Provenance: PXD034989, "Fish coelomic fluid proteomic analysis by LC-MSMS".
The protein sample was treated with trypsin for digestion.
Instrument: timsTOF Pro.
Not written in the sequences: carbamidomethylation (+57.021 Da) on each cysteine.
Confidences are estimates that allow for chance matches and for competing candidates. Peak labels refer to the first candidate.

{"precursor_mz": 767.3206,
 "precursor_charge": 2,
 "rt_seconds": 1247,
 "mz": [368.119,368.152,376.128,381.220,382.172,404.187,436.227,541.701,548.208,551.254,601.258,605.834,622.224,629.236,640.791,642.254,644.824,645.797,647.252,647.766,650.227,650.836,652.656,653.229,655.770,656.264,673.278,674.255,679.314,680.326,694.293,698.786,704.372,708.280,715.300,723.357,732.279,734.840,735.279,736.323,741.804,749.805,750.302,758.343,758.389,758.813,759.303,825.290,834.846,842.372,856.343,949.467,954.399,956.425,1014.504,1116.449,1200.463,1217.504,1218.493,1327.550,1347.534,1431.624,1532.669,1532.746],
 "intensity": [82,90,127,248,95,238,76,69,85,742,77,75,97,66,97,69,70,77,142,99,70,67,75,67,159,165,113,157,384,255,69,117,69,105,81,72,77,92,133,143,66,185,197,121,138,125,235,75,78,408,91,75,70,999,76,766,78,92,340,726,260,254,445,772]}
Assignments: 404.187 is y3 +DNR, 551.254 is y4 +F, 679.314 is y5 +Q, 842.372 is y6 +Y, 956.425 is y7 +N, 1116.449 is y8 +C, 1217.504 is y9 +T, 673.278 is y10^2 +Q, 1200.463 is y9-NH3, 1327.550 is y10-H2O, 715.300 is y11-NH3^2, 674.255 is b6-H2O, 758.813 is precursor-NH3^2, 376.128 is internal TCN
Putative peptide: STQTCNYQFDNR
Match confidence: near certain
PTMs: only the fixed ones | Calculated mass: 1532.6314 Da | Precursor mass error: -3.1 ppm | Explained intensity: 42% | Backbone bonds with an ion: 8 of 11 | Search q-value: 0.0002 | Residues whose order the peaks leave open: S1-T2, D10-R12